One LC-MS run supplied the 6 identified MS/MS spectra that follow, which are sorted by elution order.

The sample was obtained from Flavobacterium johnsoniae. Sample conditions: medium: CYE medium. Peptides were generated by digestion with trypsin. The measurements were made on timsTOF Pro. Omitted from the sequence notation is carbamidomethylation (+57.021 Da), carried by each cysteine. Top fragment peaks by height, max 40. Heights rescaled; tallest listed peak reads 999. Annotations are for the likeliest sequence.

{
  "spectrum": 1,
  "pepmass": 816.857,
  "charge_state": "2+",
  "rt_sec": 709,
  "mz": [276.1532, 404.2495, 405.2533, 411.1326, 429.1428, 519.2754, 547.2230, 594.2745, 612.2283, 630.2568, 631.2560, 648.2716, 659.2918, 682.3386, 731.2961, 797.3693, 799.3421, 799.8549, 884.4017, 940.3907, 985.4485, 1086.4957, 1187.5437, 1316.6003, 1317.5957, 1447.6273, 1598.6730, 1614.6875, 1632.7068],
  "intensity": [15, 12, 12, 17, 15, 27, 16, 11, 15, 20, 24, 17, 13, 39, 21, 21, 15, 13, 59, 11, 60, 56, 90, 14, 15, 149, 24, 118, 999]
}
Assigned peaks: y2 at 276.1532, y3 at 404.2495, b4-NH3 at 429.1428, y4 at 519.2754, b5 at 547.2230, y10++ at 594.2745, b6-H2O at 630.2568, b6 at 648.2716, y5 at 682.3386, b7-H2O at 731.2961, y6 at 797.3693, y7 at 884.4017, y8 at 985.4485, y9 at 1086.4957, y10 at 1187.5437, y11 at 1316.6003, y11 13C at 1317.5957, y12 at 1447.6273, p at 1632.7068
Likeliest peptide: GQMETTTSDYDKEK [0.99]
Share of listed intensity explained: 86% | Bonds covered: 11 of 13 | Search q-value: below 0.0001 | Measured neutral mass: 1631.699 Da

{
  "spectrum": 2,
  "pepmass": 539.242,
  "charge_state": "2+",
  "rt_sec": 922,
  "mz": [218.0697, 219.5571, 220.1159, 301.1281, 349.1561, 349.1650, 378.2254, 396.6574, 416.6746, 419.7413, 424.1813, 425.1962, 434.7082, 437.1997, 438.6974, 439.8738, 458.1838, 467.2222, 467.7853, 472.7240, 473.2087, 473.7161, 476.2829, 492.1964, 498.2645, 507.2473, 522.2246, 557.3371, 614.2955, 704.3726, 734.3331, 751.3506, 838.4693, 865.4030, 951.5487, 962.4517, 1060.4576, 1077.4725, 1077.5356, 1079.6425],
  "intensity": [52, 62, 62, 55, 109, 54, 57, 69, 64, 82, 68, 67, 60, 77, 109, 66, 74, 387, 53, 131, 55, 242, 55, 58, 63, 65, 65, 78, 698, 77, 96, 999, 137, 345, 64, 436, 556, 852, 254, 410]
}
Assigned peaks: int PNH at 349.1650, y3 at 467.2222, y7-H2O++ at 472.7240, y7-NH3++ at 473.2087, y4 at 614.2955, y5-NH3 at 734.3331, y5 at 751.3506, y6 at 865.4030, y7 at 962.4517, p at 1077.4725
Likeliest peptide: DPNHFYER [0.99]
Share of listed intensity explained: 55% | Bonds covered: 5 of 7 | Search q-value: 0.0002 | Measured neutral mass: 1076.469 Da

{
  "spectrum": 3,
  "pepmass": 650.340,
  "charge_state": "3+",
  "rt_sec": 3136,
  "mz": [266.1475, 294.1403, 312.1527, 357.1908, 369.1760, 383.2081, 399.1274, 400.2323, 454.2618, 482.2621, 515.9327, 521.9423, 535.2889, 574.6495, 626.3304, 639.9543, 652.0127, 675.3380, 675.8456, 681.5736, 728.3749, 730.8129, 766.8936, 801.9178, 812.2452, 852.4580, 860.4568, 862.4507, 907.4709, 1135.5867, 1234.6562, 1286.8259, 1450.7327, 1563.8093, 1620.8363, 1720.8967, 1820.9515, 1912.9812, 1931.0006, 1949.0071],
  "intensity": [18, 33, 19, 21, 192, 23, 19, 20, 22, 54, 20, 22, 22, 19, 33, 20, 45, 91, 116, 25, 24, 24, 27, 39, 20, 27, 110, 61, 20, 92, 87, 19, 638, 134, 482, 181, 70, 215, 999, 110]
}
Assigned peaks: b3-NH3 at 312.1527, b4-NH3 at 369.1760, y4-NH3 at 383.2081, y4 at 400.2323, b5-NH3 at 482.2621, y12++ at 675.3380, y12++ 13C at 675.8456, y15-H2O++ at 801.9178, y16++ at 860.4568, y8 at 907.4709, y10 at 1135.5867, y11 at 1234.6562, y13 at 1450.7327, y14 at 1563.8093, y15 at 1620.8363, y17 at 1820.9515, p at 1949.0071
Likeliest peptide: QTVGLTDVEVTYSRPGAR [0.99]
Share of listed intensity explained: 55% | Bonds covered: 10 of 17 | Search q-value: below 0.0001 | Measured neutral mass: 1947.998 Da

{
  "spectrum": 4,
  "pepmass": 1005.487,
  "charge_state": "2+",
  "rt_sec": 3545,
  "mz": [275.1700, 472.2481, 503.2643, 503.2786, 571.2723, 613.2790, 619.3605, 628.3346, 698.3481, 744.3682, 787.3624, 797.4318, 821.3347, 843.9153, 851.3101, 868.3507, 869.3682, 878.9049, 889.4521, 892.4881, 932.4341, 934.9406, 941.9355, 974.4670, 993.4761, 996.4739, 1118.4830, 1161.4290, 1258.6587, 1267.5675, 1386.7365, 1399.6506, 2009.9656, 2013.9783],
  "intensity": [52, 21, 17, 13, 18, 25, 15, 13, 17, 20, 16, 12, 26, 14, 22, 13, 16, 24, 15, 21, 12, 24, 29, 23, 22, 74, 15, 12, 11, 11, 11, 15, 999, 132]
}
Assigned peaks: y2 at 275.1700, y4 at 503.2786, b7-NH3 at 851.3101, b7 at 868.3507, y14++ at 889.4521, y7 at 892.4881, b15++ at 932.4341, p-H2O++ at 996.4739, b9 at 1118.4830, p at 2009.9656
Likeliest peptide: TMKDYNDIHFELIDQK [0.90]
Share of listed intensity explained: 69% | Bonds covered: 6 of 15 | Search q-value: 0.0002 | Measured neutral mass: 2008.959 Da

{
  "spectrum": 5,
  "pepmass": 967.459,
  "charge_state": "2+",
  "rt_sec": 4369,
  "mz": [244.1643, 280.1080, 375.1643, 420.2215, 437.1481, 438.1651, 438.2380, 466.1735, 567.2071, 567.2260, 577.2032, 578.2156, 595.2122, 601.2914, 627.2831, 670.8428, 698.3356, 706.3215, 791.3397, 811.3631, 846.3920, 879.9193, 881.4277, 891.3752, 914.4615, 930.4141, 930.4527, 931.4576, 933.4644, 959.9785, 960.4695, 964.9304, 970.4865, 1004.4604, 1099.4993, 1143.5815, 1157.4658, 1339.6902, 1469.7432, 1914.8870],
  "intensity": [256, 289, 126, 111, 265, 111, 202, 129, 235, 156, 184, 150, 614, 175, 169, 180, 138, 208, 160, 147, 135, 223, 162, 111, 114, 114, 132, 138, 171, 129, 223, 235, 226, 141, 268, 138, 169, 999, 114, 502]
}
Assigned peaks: y3-H2O at 420.2215, int CFE at 437.1481, y3 at 438.2380, b4 at 466.1735, a5 at 567.2260, b5-H2O at 577.2032, b5 at 595.2122, y4 at 601.2914, b7 at 791.3397, y14-NH3++ at 879.9193, y7 at 930.4527, y7 13C at 931.4576, b9 at 1004.4604, y9 at 1143.5815, y11 at 1339.6902
Likeliest peptide: ASCFEPVNVLSEYQYK [0.90]
Share of listed intensity explained: 45% | Bonds covered: 6 of 15 | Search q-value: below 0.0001 | Measured neutral mass: 1932.903 Da

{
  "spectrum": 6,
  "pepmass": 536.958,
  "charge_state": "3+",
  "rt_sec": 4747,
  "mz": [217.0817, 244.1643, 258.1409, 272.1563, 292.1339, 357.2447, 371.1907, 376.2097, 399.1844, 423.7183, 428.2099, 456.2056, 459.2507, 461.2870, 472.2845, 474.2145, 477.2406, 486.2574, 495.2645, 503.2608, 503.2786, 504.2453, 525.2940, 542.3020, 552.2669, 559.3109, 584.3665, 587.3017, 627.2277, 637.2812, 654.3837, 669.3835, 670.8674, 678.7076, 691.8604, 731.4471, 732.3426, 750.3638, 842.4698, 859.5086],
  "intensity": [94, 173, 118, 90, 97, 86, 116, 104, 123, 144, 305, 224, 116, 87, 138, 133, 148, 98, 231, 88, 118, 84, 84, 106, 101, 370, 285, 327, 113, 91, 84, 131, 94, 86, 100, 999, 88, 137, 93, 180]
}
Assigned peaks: b2 at 217.0817, y2 at 244.1643, y3 at 357.2447, b4-H2O at 399.1844, b5-H2O at 456.2056, b5 at 474.2145, int QFLN at 503.2608, y8-NH3++ at 503.2786, y5 at 584.3665, b6 at 587.3017, y6 at 731.4471, b7-H2O at 732.3426, b7 at 750.3638, y7-NH3 at 842.4698, y7 at 859.5086
Likeliest peptide: TDSLGIYQFLNIPK [0.99]
Share of listed intensity explained: 49% | Bonds covered: 8 of 13 | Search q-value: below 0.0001 | Measured neutral mass: 1607.852 Da